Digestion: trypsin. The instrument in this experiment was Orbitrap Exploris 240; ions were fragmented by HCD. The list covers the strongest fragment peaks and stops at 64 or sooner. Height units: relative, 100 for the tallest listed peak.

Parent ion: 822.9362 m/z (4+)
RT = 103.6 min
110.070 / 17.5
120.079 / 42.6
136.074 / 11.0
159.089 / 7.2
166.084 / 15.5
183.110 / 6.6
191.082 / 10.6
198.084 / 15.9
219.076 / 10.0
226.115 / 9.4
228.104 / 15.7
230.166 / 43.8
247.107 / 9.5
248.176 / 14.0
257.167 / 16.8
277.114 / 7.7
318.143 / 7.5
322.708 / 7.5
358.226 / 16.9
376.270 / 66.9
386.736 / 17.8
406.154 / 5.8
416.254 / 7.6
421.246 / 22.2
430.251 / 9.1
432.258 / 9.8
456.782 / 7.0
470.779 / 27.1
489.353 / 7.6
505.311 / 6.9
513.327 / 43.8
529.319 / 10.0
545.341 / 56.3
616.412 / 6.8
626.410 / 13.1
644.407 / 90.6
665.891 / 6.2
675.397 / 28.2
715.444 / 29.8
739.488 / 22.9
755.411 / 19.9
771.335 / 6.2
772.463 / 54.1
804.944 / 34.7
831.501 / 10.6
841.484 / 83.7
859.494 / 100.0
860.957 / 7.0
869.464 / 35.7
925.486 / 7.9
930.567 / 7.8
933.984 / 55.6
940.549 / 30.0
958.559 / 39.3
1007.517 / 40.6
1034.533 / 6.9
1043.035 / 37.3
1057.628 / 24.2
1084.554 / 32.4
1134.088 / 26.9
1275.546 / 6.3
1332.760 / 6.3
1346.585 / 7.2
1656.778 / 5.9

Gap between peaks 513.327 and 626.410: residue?
Subtraction gives 113.083, which matches the residue mass of leucine or isoleucine (L/I) (113.084).

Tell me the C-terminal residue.
Lysine (K).

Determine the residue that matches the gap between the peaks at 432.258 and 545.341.
Subtraction gives 113.083, which matches the residue mass of leucine or isoleucine (L/I) (113.084).

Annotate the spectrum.
y1 +K(tmt) (376.27) | y2 +H (513.33) | y2^2 (257.17) | y3 +I (626.41) | y4 +L (739.49) | y9^2 (675.40) | y10^2 +C(cam) (755.41) | y11^2 +V (804.94) | y12^2 +E (869.46) | y13^2 +E (933.98) | y14^2 +F (1007.52) | y15^2 +A (1043.04) | b2 +(tmt)-TT (432.26) | b3 +L (545.34) | b4 +V (644.41) | b5 +A (715.44) | b6 +G (772.46) | b7 +S (859.49) | b8 +V (958.56) | b9 +V (1057.63) | y9-NH3 (1332.76) | y12-NH3^2 (860.96) | b7-H2O (841.48) | b8-H2O (940.55) | a4 (616.41) | a7 (831.50) | a8 (930.57) | int(M(ox)A-CO) (191.08) | int(M(ox)A) (219.08) | int(VM(ox)) (247.11) | int(FE) (277.11) | int(VM(ox)A) (318.14) | int(FEE) (406.15) | imm(H) (110.07) | imm(F) (120.08) | whole tag (230.17)

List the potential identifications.
(tmt)-TTLVAGSVVM(ox)AFEEVC(cam)PERIDLIHK(tmt)
ID confidence: 99%

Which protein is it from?
AP-3 complex subunit beta-2 (Ap3b2, Q9JME5), residues 195 to 219.

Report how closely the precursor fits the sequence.
-15.4 ppm, based on a calculated m/z of 822.9489.